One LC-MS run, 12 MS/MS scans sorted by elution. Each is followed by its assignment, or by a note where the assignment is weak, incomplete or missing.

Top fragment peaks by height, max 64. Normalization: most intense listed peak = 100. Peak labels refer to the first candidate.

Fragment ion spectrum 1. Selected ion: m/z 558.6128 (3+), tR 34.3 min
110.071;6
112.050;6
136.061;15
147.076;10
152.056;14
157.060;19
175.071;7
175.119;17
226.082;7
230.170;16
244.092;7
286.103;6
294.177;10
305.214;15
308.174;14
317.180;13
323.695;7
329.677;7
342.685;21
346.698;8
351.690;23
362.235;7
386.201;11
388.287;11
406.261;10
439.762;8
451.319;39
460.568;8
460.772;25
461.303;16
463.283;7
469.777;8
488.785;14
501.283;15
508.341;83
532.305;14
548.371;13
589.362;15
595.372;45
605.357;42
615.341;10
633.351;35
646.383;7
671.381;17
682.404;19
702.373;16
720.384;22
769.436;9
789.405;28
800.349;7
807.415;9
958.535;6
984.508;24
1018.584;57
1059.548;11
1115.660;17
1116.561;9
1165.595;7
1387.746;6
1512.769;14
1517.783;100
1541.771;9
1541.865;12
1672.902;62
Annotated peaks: 451.319 is y1+ +K[+304.2071], 508.341 is y2+ +G, 595.372 is y3+ +S, 682.404 is y4+ +S, 769.436 is y5+ +S, 406.261 is b1+ +[+304.2071]-T, 463.283 is b2+ +G, 532.305 is b3-H3PO4+, 633.351 is b4-H3PO4+, 720.384 is b5-H3PO4+, 800.349 is b5-H2O+, 807.415 is b6-H3PO4+, 305.214 is whole tag
Best candidate: [+304.2071]-TGS[+79.9663]TSSSSSGK[+304.2071]
Match confidence: highly likely, 90%
Other contenders: [+304.2071]-TGST[+79.9663]SSSSSGK[+304.2071] (less likely, 5%)
The site of the modification is ambiguous.
Calculated monoisotopic mass: 1672.8166 Da
Mass error: -0.0 ppm
Residues the ladder does not order: S3-S6

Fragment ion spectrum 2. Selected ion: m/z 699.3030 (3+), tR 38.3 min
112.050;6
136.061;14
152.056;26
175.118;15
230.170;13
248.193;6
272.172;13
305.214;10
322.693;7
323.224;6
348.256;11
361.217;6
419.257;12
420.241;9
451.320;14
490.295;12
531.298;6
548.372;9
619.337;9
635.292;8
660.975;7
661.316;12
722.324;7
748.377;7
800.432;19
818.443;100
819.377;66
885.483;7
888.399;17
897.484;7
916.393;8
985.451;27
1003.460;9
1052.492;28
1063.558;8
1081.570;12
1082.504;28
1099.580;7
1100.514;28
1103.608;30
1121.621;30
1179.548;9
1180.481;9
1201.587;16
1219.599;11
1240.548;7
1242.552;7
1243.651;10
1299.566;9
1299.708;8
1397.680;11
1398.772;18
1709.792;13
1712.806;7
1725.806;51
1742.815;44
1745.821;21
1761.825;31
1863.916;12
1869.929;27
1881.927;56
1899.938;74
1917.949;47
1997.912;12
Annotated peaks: 175.118 is y1+ +R, 635.292 is y5+, 722.324 is y6+ +S, 819.377 is y7+ +P, 1180.481 is y10+ +PPS[+79.9663], 888.399 is y8-H3PO4+, 985.451 is y9-H3PO4+, 1082.504 is y10-H3PO4+, 322.693 is b3-H3PO4++, 818.443 is b5-H3PO4+, 1179.548 is b8-H3PO4+, 305.214 is whole tag
Best candidate: [+304.2071]-RNS[+79.9663]SSPPS[+79.9663]PSSMNQR
Match confidence: about even, 50%
Other contenders: [+304.2071]-RNSSS[+79.9663]PPS[+79.9663]PSSMNQR (about even, 40%)
The site of the modification is ambiguous.

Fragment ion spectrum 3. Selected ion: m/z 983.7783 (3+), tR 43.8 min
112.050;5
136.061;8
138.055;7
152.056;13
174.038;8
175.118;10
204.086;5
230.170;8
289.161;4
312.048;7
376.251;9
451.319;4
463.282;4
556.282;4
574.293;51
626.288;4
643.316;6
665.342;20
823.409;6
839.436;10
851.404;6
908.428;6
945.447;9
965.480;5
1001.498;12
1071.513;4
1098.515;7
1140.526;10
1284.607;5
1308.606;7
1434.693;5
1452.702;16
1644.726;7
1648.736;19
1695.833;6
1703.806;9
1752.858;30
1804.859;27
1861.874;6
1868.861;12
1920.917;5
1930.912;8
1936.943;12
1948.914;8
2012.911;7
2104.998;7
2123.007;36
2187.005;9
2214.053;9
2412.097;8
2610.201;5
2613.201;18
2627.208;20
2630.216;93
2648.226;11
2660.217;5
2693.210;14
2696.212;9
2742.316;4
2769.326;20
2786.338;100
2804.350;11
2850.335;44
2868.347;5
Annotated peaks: 175.118 is y1+ +R, 289.161 is y2+ +N, 574.293 is y5+ +PST, 376.251 is b1+ +[+304.2071]-A, 463.282 is b2+ +S, 665.342 is b4+ +SD, 851.404 is b6+ +GE, 908.428 is b7+ +G, 1868.861 is b16+, 2012.911 is b18+ +GS, 556.282 is y5-H2O+, 643.316 is y6-H3PO4+, 839.436 is y8-H3PO4+, 1098.515 is y11-H3PO4+, 1284.607 is y13-H3PO4+, 1452.702 is y15-H3PO4+, 1695.833 is y17-H3PO4+, 2187.005 is y22-H3PO4+, 1804.859 is b16-CH4SO+, 1861.874 is b17-CH4SO+, 1948.914 is b18-CH4SO+, 823.409 is a6+
Best candidate: [+304.2071]-ASSDGEGTM[+15.9949]SRPASVDGSPVS[+79.9663]PSTNR
Match confidence: almost certain, 98%
Other contenders: nothing close
Calculated monoisotopic mass: 2948.3144 Da
Mass error: -0.4 ppm
Residues the ladder does not order: S3-D4, G5-E6, T8-D16, G17-S18, P19-S21, P22-T24

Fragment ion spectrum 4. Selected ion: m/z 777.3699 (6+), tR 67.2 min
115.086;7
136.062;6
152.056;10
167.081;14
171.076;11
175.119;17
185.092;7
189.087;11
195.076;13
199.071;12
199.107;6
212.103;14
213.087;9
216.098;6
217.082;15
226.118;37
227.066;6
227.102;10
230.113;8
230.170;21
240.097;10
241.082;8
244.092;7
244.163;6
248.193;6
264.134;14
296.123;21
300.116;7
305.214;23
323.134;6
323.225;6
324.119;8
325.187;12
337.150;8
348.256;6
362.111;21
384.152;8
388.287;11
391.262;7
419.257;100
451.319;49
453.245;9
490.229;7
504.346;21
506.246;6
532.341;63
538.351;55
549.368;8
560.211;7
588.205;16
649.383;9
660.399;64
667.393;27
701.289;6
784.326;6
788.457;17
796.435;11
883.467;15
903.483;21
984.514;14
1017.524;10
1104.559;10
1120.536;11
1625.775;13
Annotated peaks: 451.319 is y1+ +K[+304.2071], 538.351 is y2+ +S, 667.393 is y3+ +E, 796.435 is y4+ +E, 883.467 is y5+ +S, 984.514 is y6+ +T, 419.257 is b1+ +[+304.2071]-N, 532.341 is b2+ +I, 660.399 is b3+ +Q, 788.457 is b4+ +Q, 903.483 is b5+ +D, 1017.524 is b6+ +N, 1104.559 is b7+ +S, 649.383 is y3-H2O+, 391.262 is a1+, 504.346 is a2+, 167.081 is internal SP-H2O, 171.076 is internal TS-H2O, 185.092 is internal SP, 189.087 is internal TS, 199.071 is internal SE-H2O, 199.107 is internal PE-CO, 212.103 is internal TQ-H2O, 216.098 is internal SQ, 217.082 is internal SE, 226.118 is internal QP, 227.102 is internal PE, 230.113 is internal TQ, 244.092 is internal QD, 325.187 is internal PQV, 362.111 is internal PPS[+79.9663], 453.245 is internal QPQV, 588.205 is internal PPS[+79.9663]PE, 701.289 is internal PPS[+79.9663]PEL, 305.214 is whole tag
Best candidate: [+304.2071]-NIQQDNSEAGTQPQVQTDGQQTSQSPPS[+79.9663]PELTSEESK[+304.2071]
Match confidence: less likely, 35%
Other contenders: [+304.2071]-NIQQDNSEAGTQPQVQTDGQQTSQS[+79.9663]PPSPELTSEESK[+304.2071] (less likely, 30%); [+304.2071]-NIQQDNSEAGTQPQVQTDGQQTS[+79.9663]QSPPSPELTSEESK[+304.2071] (less likely, 5%); [+304.2071]-NIQQDNSEAGT[+79.9663]QPQVQTDGQQTSQSPPSPELTSEESK[+304.2071] (less likely, 5%); none of these (less likely, 25%)
The site of the modification is ambiguous.

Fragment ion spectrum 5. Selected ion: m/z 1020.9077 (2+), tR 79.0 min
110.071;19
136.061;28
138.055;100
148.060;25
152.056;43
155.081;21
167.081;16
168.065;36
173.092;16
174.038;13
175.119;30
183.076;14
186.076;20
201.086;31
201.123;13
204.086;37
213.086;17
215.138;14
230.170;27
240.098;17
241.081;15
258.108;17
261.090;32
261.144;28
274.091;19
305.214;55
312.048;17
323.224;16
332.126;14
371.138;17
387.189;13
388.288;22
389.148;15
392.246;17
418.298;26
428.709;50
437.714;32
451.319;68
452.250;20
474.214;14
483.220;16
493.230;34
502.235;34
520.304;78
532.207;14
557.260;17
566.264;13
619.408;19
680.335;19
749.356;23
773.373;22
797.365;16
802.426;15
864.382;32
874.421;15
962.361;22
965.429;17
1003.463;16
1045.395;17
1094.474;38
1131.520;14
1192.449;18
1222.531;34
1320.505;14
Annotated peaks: 148.060 is y1+ +E, 261.144 is y2+ +L, 392.246 is b1+ +[+304.2071]-S, 520.304 is b2+ +Q, 680.335 is b3+ +C[+57.0215], 962.361 is b5+ +S[+79.9663]D, 1192.449 is b7+ +TE, 1320.505 is b8+ +Q, 749.356 is b4-H3PO4+, 864.382 is b5-H3PO4+, 965.429 is b6-H3PO4+, 1045.395 is b6-H2O+, 1094.474 is b7-H3PO4+, 1222.531 is b8-H3PO4+, 332.126 is internal MEA, 371.138 is internal EQM-H2O, 389.148 is internal EQM, 305.214 is whole tag
Best candidate: [+304.2071]-SQC[+57.0215]S[+79.9663]DTEQMEAELE
Match confidence: almost certain, 99%
Other contenders: nothing close
Calculated monoisotopic mass: 2039.8026 Da
Mass error: -0.8 ppm
Residues the ladder does not order: S4-D5, T6-E7, M9-E12

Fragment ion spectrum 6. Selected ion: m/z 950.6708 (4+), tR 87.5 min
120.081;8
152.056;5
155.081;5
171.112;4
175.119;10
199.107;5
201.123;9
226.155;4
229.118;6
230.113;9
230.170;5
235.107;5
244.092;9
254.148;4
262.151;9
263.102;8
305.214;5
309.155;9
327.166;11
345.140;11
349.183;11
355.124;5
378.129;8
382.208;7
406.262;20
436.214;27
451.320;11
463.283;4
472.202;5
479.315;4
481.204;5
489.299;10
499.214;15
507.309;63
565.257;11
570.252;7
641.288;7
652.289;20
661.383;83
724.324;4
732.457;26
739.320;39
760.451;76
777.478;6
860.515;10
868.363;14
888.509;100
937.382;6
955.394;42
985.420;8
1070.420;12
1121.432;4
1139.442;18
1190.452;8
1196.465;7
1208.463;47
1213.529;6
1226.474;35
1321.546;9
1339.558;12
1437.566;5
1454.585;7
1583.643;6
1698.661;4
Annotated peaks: 175.119 is y1+ +R, 262.151 is y2+ +S, 349.183 is y3+ +S, 436.214 is y4+ +S, 565.257 is y5+ +E, 652.289 is y6+ +S, 739.320 is y7+ +S, 868.363 is y8+ +E, 955.394 is y9+ +S, 1070.420 is y10+ +D, 406.262 is b1+ +[+304.2071]-T, 507.309 is b2+ +T, 661.383 is b4+ +PG, 760.451 is b5+ +V, 888.509 is b6+ +Q, 937.382 is y9-H2O+, 1139.442 is y11-H3PO4+, 1226.474 is y12-H3PO4+, 1339.558 is y13-H3PO4+, 1454.585 is y14-H3PO4+, 489.299 is b2-H2O+, 479.315 is a2+, 732.457 is a5+, 860.515 is a6+, 155.081 is internal PG, 171.112 is internal TP-CO, 199.107 is internal TP, 201.123 is internal LS, 229.118 is internal DL, 230.113 is internal TQ, 235.107 is internal DF-CO, 244.092 is internal QD, 254.148 is internal PGV, 263.102 is internal DF, 309.155 is internal QPT-H2O, 327.166 is internal QPT, 345.140 is internal TQD, 378.129 is internal DFD, 382.208 is internal PGVQ, 472.202 is internal QDLD, 499.214 is internal PTQGD, 570.252 is internal PTQGDA, 120.081 is imm. F, 305.214 is whole tag
Best candidate: [+304.2071]-TTPGVQPTQGDAATQDLDFDLSS[+79.9663]DSESSESSSR
Match confidence: highly likely, 95%
Other contenders: nothing close
Calculated monoisotopic mass: 3798.6554 Da
Mass error: -0.3 ppm
Residues the ladder does not order: P3-G4, P7-S23

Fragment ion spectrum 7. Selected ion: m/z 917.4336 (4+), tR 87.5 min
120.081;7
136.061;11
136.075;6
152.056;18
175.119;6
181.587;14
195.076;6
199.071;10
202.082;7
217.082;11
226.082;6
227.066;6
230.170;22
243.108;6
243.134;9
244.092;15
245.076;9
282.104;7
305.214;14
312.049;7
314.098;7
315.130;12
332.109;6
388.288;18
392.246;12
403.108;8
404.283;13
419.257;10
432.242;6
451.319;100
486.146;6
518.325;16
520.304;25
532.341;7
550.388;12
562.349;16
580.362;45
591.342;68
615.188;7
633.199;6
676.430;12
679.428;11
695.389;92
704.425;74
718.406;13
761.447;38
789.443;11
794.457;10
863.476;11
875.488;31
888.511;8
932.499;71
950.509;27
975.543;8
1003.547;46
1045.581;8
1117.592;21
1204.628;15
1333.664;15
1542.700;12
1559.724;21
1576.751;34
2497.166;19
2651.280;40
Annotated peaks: 451.319 is y1+ +K[+304.2071], 580.362 is y2+ +E, 695.389 is y3+ +D, 794.457 is y4+ +V, 392.246 is b1+ +[+304.2071]-S, 520.304 is b2+ +Q, 591.342 is b3+ +A, 704.425 is b4+ +L, 761.447 is b5+ +G, 875.488 is b6+ +N, 1003.547 is b7+ +Q, 1117.592 is b8+ +N, 1204.628 is b9+ +S, 1333.664 is b10+ +E, 1576.751 is b12+ +NE, 562.349 is y2-H2O+, 863.476 is y5-H3PO4+, 432.242 is y5-H3PO4++, 950.509 is y6-H3PO4+, 1559.724 is b12-NH3+, 676.430 is a4+, 199.071 is internal SE-H2O, 202.082 is internal NS, 217.082 is internal SE, 226.082 is internal EN-H2O, 227.066 is internal DE-H2O, 243.108 is internal NQ, 243.134 is internal LE, 244.092 is internal EN, 245.076 is internal DE, 314.098 is internal DDT-H2O, 315.130 is internal NEA, 332.109 is internal DDT, 403.108 is internal GDDD, 305.214 is whole tag
Best candidate: [+304.2071]-SQALGNQNSENEALLEGDDDTLSS[+79.9663]VDEK[+304.2071]
Match confidence: highly likely, 95%
Other contenders: nothing close
Calculated monoisotopic mass: 3665.7078 Da
Mass error: -0.7 ppm
Residues the ladder does not order: N11-E12, A13-S24

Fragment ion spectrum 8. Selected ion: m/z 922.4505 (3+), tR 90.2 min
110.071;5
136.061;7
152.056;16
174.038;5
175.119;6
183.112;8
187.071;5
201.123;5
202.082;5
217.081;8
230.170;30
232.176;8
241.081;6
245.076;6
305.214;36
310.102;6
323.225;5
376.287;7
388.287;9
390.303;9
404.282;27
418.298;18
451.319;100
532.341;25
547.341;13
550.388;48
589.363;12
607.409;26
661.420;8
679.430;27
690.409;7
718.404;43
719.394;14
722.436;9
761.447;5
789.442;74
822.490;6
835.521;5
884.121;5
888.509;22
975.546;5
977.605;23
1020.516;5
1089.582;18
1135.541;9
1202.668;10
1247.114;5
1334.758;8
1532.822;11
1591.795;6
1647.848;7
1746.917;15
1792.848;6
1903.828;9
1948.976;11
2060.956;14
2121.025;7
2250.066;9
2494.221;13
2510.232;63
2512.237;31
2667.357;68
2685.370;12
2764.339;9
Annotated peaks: 451.319 is y1+ +K[+304.2071], 550.388 is y2+ +V, 607.409 is y3+ +G, 722.436 is y4+ +D, 977.605 is y6+ +RV, 1334.758 is y9+ +LED, 418.298 is b1+ +[+304.2071]-L, 547.341 is b2+ +E, 719.394 is b4+ +GD, 1020.516 is b7+ +SDV, 1135.541 is b8+ +D, 1532.822 is y11-H3PO4+, 1647.848 is y12-H3PO4+, 1746.917 is y13-H3PO4+, 1948.976 is y15-H3PO4+, 2121.025 is y17-H3PO4+, 2250.066 is y18-H3PO4+, 2060.956 is b16-H3PO4+, 390.303 is a1+, 305.214 is whole tag
Best candidate: [+304.2071]-LEGDSDVDS[+79.9663]ELEDRVDGVK[+304.2071]
Match confidence: almost certain, 99%
Other contenders: nothing close
Calculated monoisotopic mass: 2764.3301 Da
Mass error: -0.2 ppm
Residues the ladder does not order: G3-D4, S5-V7, S9-E10, L11-D13, R14-V15

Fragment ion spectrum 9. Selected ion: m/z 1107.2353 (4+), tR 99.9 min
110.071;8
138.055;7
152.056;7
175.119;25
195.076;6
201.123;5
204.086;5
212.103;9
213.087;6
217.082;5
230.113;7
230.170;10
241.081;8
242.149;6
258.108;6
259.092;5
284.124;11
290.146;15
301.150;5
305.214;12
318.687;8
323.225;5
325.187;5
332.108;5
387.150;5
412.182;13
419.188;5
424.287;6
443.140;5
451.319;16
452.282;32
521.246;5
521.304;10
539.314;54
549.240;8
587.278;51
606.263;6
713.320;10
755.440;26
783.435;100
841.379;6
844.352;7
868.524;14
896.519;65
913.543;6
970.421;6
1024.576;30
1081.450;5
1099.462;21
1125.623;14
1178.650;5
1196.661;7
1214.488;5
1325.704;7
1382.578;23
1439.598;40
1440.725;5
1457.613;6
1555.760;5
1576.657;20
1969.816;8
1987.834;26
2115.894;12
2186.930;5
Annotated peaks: 175.119 is y1+ +R, 290.146 is y2+ +D, 419.188 is y3+ +E, 587.278 is y5+ +PA, 1987.834 is y37++, 452.282 is b1+ +[+304.2071]-F, 539.314 is b2+ +S, 783.435 is b4+ +PF, 896.519 is b5+ +L, 1024.576 is b6+ +Q, 1125.623 is b7+ +T, 1196.661 is b8+ +A, 1325.704 is b9+ +E, 1440.725 is b10+ +D, 1555.760 is b11+ +D, 713.320 is y7-H3PO4+, 841.379 is y8-H3PO4+, 970.421 is y9-H3PO4+, 1099.462 is y10-H3PO4+, 1214.488 is y11-H3PO4+, 1382.578 is y13-H3PO4+, 1439.598 is y14-H3PO4+, 1576.657 is y15-H3PO4+, 2115.894 is y21-H3PO4+, 2186.930 is y22-H3PO4+, 521.304 is b2-H2O+, 1178.650 is b8-H2O+, 424.287 is a1+, 755.440 is a4+, 868.524 is a5+, 212.103 is internal QT-H2O, 217.082 is internal DT, 230.113 is internal QT, 241.081 is internal EE-H2O, 242.149 is internal LQ, 258.108 is internal QE, 259.092 is internal EE, 284.124 is internal PAD, 301.150 is internal QTA, 332.108 is internal DDT, 387.150 is internal QEE, 412.182 is internal PADQ, 549.240 is internal PADQH, 606.263 is internal PADQHG, 110.071 is imm. H, 305.214 is whole tag
Best candidate: [+304.2071]-FSPFLQTAEDDTQEEVAGAPADQHGPADEEQGS[+79.9663]PAEDR
Match confidence: almost certain, 99%
Other contenders: nothing close
Calculated monoisotopic mass: 4424.9155 Da
Mass error: -0.8 ppm
Residues the ladder does not order: P3-F4, T12-S33, P34-A35

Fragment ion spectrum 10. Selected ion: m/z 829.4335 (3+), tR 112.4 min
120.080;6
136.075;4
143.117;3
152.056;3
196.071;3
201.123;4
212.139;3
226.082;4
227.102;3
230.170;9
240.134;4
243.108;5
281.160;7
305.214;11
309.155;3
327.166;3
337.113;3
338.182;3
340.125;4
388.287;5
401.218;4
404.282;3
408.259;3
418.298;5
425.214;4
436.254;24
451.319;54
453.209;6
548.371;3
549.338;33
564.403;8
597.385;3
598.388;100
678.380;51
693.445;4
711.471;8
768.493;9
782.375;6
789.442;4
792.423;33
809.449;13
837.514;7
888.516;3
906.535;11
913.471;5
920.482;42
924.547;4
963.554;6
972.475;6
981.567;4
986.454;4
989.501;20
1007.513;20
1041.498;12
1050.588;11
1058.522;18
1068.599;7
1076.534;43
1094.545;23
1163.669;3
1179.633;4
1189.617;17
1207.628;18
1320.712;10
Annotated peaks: 451.319 is y1+ +K[+304.2071], 598.388 is y2+ +F, 711.471 is y3+ +I, 768.493 is y4+ +G, 436.254 is b1+ +[+304.2071]-M, 549.338 is b2+ +L, 678.380 is b3+ +E, 792.423 is b4+ +N, 920.482 is b5+ +Q, 1007.513 is b6+ +S, 1094.545 is b7+ +S, 1207.628 is b8+ +L, 1320.712 is b9+ +L, 837.514 is y5-H3PO4+, 924.547 is y6-H3PO4+, 981.567 is y7-H3PO4+, 1068.599 is y8-H3PO4+, 989.501 is b6-H2O+, 1076.534 is b7-H2O+, 1189.617 is b8-H2O+, 408.259 is a1+, 1179.633 is a8+, 201.123 is internal SL, 243.108 is internal NQ, 120.080 is imm. F, 305.214 is whole tag
Best candidate: [+304.2071]-MLENQSSLLSGSS[+79.9663]GIFK[+304.2071]
Match confidence: more likely than not, 80%
Other contenders: [+304.2071]-MLENQSSLLSGS[+79.9663]SGIFK[+304.2071] (less likely, 15%)
The site of the modification is ambiguous.

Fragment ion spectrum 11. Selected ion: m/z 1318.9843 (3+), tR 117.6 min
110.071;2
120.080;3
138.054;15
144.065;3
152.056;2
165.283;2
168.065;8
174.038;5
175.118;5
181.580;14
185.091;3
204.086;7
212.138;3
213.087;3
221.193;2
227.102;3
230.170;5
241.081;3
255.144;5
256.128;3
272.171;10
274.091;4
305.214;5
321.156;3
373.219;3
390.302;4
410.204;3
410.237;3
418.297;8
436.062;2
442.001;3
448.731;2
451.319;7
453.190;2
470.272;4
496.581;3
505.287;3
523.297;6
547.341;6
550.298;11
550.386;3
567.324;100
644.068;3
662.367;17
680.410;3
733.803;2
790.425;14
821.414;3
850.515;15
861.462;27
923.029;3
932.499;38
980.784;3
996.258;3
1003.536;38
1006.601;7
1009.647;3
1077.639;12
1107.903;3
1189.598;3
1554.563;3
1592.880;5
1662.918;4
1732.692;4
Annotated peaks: no ion series assigned
Best candidate: not identified

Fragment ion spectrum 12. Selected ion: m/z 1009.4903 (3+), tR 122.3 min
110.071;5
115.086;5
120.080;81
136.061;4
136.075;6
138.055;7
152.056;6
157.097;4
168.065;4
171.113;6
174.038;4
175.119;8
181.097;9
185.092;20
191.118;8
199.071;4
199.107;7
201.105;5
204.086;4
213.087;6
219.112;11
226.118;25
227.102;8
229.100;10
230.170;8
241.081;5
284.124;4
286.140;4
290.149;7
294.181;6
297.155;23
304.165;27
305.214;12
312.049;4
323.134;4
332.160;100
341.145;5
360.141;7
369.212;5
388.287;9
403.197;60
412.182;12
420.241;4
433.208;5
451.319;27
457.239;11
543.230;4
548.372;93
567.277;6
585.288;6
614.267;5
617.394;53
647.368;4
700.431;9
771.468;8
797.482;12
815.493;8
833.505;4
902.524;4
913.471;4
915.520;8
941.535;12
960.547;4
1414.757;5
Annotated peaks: 451.319 is y1+ +K[+304.2071], 548.372 is y2+ +P, 913.471 is y5+ +PTS[+79.9663], 457.239 is y5++, 185.092 is b2+ +[+42.0106]-AA, 332.160 is b3+ +F, 403.197 is b4+ +A, 617.394 is y3-H3PO4+, 815.493 is y5-H3PO4+, 902.524 is y6-H3PO4+, 157.097 is a2+, 304.165 is a3+, 171.113 is internal AV, 181.097 is internal PT-H2O, 191.118 is internal AF-CO, 199.107 is internal PT, 201.105 is internal PM-CO, 213.087 is internal DP, 219.112 is internal AF, 226.118 is internal PQ, 227.102 is internal EP, 229.100 is internal PM, 286.140 is internal AVD, 290.149 is internal AFA, 297.155 is internal PQA, 341.145 is internal DPQ, 360.141 is internal PMM, 369.212 is internal PTLG, 412.182 is internal DPQA, 433.208 is internal FAVD, 585.288 is internal PTLGSE, 120.080 is imm. F, 305.214 is whole tag
Best candidate: [+42.0106]-AAFAVDPQAPTLGSEPMMLGSPTS[+79.9663]PK[+304.2071]
Match confidence: highly likely, 85%
Other contenders: none of these (less likely, 15%)
Calculated monoisotopic mass: 3025.4503 Da
Mass error: -0.4 ppm
Residues the ladder does not order: A1-A2, V5-S21, P22-S24

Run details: Sample species: Mus musculus. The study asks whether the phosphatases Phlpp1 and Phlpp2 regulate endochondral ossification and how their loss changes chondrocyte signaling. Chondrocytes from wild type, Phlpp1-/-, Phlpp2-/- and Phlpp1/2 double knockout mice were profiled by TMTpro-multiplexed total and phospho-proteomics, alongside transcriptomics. The sample: material: chondrocytes; extract: phosphopeptide enriched (Fe-NTA); fraction: 07. Digestion: trypsin. Spectra from Orbitrap Fusion Lumos.